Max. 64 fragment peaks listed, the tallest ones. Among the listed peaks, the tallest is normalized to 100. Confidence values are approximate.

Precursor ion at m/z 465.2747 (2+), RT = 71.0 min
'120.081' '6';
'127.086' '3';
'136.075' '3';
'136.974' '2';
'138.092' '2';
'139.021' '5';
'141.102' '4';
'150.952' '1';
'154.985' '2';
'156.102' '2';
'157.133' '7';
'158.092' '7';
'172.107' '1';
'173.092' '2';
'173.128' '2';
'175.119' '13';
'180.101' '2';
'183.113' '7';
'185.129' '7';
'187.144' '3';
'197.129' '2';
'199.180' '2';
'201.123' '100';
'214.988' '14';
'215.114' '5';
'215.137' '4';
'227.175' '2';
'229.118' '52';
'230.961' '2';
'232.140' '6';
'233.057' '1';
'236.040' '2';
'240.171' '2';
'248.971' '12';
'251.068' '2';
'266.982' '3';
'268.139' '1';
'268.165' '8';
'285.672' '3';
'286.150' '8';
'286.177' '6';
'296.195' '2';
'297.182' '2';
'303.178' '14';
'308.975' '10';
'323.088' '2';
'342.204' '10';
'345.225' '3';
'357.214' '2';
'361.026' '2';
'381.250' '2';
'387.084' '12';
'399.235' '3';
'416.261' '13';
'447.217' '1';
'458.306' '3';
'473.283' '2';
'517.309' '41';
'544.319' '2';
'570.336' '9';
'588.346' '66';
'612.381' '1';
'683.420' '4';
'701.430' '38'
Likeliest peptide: DLLATLAGR
Match probability: 0.99
Could also be: none found
Mods: none; Formula: C40H72N12O13; Calculated mass: 928.5342 Da; Share of listed intensity explained: 78%; Backbone bonds with an ion: 7 of 8; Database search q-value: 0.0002; Species: Salpingoeca rosetta; Neutral mass: 928.535 Da
Annotation: 201.123 -> a2 | 588.346 -> y6 | 229.118 -> b2 | 517.309 -> y5 | 701.430 -> y7 | 303.178 -> y3 | 416.261 -> y4 | 175.119 -> y1 | 342.204 -> b3 | 570.336 -> y6-H2O | 268.165 -> int. LAT-H2O | 286.150 -> y3-NH3 | 185.129 -> int. LA | 157.133 -> int. LA-CO | 158.092 -> y1-NH3 | 232.140 -> y2 | 286.177 -> int. LAT | 215.114 -> y2-NH3 | 683.420 -> y7-H2O | 215.137 -> int. TL | 285.672 -> y6-H2O++ | 187.144 -> int. TL-CO | 399.235 -> y4-NH3 | 199.180 -> int. LL-CO | 173.092 -> int. AT | 227.175 -> int. LL | 197.129 -> int. TL-H2O | 357.214 -> int. ATLA

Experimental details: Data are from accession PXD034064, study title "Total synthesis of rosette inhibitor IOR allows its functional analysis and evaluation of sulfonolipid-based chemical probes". The peptides come from proteins digested with trypsin.